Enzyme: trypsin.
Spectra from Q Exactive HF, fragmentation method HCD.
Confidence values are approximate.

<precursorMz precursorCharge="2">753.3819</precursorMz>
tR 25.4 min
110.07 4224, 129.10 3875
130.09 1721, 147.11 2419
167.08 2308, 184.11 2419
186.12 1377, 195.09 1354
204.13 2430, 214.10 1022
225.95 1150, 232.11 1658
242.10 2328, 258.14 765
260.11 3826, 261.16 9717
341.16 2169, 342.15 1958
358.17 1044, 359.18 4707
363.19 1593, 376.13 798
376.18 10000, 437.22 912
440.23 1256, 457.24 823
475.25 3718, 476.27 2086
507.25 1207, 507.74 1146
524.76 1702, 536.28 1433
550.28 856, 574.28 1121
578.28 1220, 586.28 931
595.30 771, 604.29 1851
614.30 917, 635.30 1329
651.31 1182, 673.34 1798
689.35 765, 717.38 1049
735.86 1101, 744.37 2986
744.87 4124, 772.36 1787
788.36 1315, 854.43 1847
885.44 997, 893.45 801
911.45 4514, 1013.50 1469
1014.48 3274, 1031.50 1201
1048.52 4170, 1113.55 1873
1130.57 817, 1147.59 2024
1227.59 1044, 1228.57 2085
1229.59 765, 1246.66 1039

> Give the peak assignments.
  376.18 y4
  261.16 y3
  359.18 b3
  911.45 y9
  110.07 immonium H
  1048.52 y10
  744.87 parent-NH3++
  129.10 y1-H2O
  260.11 b2
  475.25 y5
  1014.48 b9-NH3
  744.37 parent-H2O++
  204.13 y2
  147.11 y1
  242.10 b2-H2O
  341.16 b3-H2O
  1228.57 b11-NH3
  1147.59 y11
  342.15 b3-NH3
  1113.55 b10-NH3
  604.29 y6
  854.43 y8
  772.36 b7-NH3
  130.09 y1-NH3
  524.76 y10++
  232.11 a2
  1013.50 b9-H2O
  186.12 y2-H2O
  195.09 int. HG
  635.30 b6-NH3
  440.23 b4-H2O
  578.28 b5-NH3
  507.25 b9-H2O++
  1031.50 b9
  507.74 b9-NH3++
  717.38 y7
  358.17 y4-H2O
  1227.59 b11-H2O
  1246.66 y12
  885.44 b8-NH3
  586.28 y6-H2O
  614.30 b11-H2O++
  437.22 int. GHIE
  1130.57 b10
  893.45 y9-H2O
  595.30 b5
  689.35 y13++

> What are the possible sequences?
{"QMVVHGHIEVN[Deamidated]GGK": 0.99}

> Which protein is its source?
Small ribosomal subunit protein uS4 (rpsD, A0ABY6I291), residues 112 to 125.

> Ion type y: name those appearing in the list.
y1, y2, y3, y4, y5, y6, y7, y8, y9, y10, y11, y12 and y13.

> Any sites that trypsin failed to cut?
Missed cleavages: none.